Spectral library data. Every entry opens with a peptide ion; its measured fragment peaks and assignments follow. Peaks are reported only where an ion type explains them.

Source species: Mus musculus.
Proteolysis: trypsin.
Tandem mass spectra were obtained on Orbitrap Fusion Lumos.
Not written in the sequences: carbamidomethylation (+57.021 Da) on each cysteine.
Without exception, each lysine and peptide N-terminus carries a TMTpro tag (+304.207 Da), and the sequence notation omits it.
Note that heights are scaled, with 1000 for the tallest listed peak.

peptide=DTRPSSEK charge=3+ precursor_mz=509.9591
1108.628[1000] = y7; 420.241[912] = b1; 851.478[401] = y5; 451.320[340] = y1; 1527.863[286] = prec; 660.362[263] = b3-NH3;
305.214[228] = cleaved tag; 754.426[163] = y4; 667.394[155] = y3; 580.362[111] = y2; 931.472[85] = b6-NH3; 1077.547[80] = b7;
677.390[76] = b3; 1049.556[73] = a7
ID confidence: very strong, 99%